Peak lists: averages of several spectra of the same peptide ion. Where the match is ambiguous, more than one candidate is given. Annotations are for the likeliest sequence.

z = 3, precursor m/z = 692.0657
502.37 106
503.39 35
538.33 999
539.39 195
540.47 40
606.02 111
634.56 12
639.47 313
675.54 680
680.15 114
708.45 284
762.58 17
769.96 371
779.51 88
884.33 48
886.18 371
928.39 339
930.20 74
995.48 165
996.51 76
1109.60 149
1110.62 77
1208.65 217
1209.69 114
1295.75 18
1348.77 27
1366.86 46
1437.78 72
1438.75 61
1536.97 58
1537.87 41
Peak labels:
m/z 538.33: y2 +SK[iTRAQ8plex]
m/z 708.45: y4 +AV
m/z 779.51: y5 +A
m/z 606.02: y10²⁺
m/z 995.48: b6
m/z 1109.60: b8 +GG
m/z 1208.65: b9 +V
m/z 1295.75: b10 +S
m/z 1366.86: b11 +A
m/z 1437.78: b12 +A
m/z 1536.97: b13 +V
m/z 639.47: b10-H2O²⁺
m/z 1348.77: b11-H2O
m/z 539.39: y2+i
m/z 996.51: b6+i
m/z 1110.62: b8+i
m/z 1209.69: b9+i
m/z 1438.75: b12+i
m/z 1537.87: b13+i
Best match: [iTRAQ8plex]-ALDFLMGGVSAAVSK[iTRAQ8plex] [99%]
Elemental formula: C79[13C]14H156N22[15N]2O26S | Explained intensity: 59%

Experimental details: The sample material stems from Arabidopsis thaliana. Fragmentation method: CID. Fragments were measured at unit resolution, so match them within 0.5 m/z.